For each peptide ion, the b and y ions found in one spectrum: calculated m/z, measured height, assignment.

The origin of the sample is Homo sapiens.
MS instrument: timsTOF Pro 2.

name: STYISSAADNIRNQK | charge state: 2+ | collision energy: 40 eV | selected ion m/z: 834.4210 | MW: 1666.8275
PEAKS
352.150 = 64 = b3, 465.234 = 100 = b4, 545.315 = 25 = y4, 552.266 = 55 = b5, 710.336 = 59 = b7, 772.442 = 46 = y6
781.373 = 5 = b8, 887.469 = 39 = y7, 958.506 = 32 = y8, 1029.544 = 52 = y9, 1116.576 = 27 = y10, 1123.527 = 27 = b11
1203.608 = 20 = y11, 1316.692 = 21 = y12, 1393.671 = 26 = b13

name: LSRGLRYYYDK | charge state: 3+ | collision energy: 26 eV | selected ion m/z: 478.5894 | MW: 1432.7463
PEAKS
262.140 = 45 = y2, 342.219 = 74 = b6++, 357.224 = 21 = b3, 423.751 = 33 = b7++, 425.203 = 21 = y3, 505.283 = 48 = b8++
527.330 = 11 = b5, 539.272 = 61 = y8++, 586.814 = 46 = b9++, 588.266 = 47 = y4, 644.328 = 100 = b10++, 683.431 = 22 = b6
751.330 = 21 = y5, 1009.558 = 7 = b8

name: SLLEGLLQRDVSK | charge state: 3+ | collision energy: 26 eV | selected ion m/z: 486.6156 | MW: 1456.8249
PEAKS
314.207 = 22 = b3, 333.213 = 18 = y3, 423.246 = 35 = y7++, 443.250 = 18 = b4, 448.240 = 7 = y4, 500.271 = 42 = b5
508.298 = 100 = y9++, 572.820 = 37 = y10++, 604.341 = 42 = y5, 629.362 = 40 = y11++, 732.400 = 23 = y6, 845.484 = 27 = y7
1015.589 = 22 = y9, 1144.632 = 17 = y10

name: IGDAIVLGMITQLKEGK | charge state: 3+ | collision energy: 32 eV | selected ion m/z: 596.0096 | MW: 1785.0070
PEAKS
286.140 = 80 = b3, 552.808 = 29 = y10++, 569.329 = 98 = b6, 574.356 = 100 = y5, 609.350 = 62 = y11++, 739.435 = 36 = b8
803.462 = 89 = y7, 916.546 = 73 = y8, 1500.882 = 7 = y14

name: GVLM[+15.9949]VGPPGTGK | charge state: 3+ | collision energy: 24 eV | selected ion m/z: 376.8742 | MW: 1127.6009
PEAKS
305.182 = 58 = y3, 362.203 = 55 = y4, 459.256 = 47 = y5, 486.763 = 86 = y10++, 516.285 = 63 = b5, 556.309 = 28 = y6
573.307 = 51 = b6, 613.330 = 100 = y7, 670.359 = 51 = b7

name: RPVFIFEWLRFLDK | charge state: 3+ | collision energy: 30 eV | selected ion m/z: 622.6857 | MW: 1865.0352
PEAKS
353.230 = 87 = b3, 396.242 = 86 = y6++, 445.250 = 66 = b7++, 489.282 = 58 = y7++, 500.298 = 47 = b4, 553.803 = 60 = y8++
613.382 = 48 = b5, 627.338 = 70 = y9++, 672.882 = 100 = b10++, 760.450 = 61 = b6, 791.477 = 47 = y6, 802.959 = 50 = b12++
855.474 = 71 = y13++, 860.472 = 50 = b13++, 889.493 = 49 = b7, 977.557 = 35 = y7, 1106.599 = 39 = y8, 1188.656 = 49 = b9
1253.668 = 45 = y9

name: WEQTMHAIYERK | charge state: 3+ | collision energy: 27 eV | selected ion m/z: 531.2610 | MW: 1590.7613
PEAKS
316.129 = 18 = b2, 354.706 = 29 = y5++, 390.224 = 30 = y6++, 432.257 = 21 = y3, 458.754 = 7 = y7++, 524.274 = 39 = y8++
574.798 = 21 = y9++, 595.320 = 7 = y4, 638.827 = 55 = y10++, 703.348 = 100 = y11++, 708.404 = 28 = y5, 723.335 = 18 = b11++
779.441 = 26 = y6, 884.372 = 22 = b7, 916.500 = 23 = y7, 1047.540 = 20 = y8, 1148.588 = 14 = y9, 1276.647 = 11 = y10

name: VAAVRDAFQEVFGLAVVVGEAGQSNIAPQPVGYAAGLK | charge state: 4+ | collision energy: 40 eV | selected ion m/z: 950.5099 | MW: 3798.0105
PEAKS
260.197 = 47 = y2, 550.809 = 63 = y11++, 593.814 = 85 = b11++, 679.377 = 33 = y7, 695.859 = 7 = b13++, 743.407 = 35 = y15++
778.446 = 5 = y8, 787.920 = 62 = b15++, 830.452 = 35 = b8, 835.947 = 49 = y17++, 837.454 = 54 = b16++, 871.465 = 60 = y18++
875.499 = 49 = y9, 936.523 = 35 = b18++, 958.510 = 19 = b9, 964.497 = 27 = y20++, 1063.566 = 100 = y22++, 1093.584 = 58 = b22++
1100.610 = 67 = y11, 1113.100 = 52 = y23++, 1171.647 = 17 = y12, 1186.621 = 35 = b11

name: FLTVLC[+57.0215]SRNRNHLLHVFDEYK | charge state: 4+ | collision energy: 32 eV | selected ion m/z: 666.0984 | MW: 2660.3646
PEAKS
261.160 = 100 = b2, 310.176 = 53 = y2, 400.695 = 92 = y6++, 439.219 = 51 = y3, 469.224 = 45 = y7++, 554.246 = 12 = y4
624.338 = 87 = b10++, 701.314 = 47 = y5, 734.391 = 85 = b6, 800.383 = 35 = y6, 806.430 = 27 = b13++, 821.423 = 38 = b7
862.972 = 34 = b14++, 931.502 = 74 = b15++, 1050.526 = 16 = y8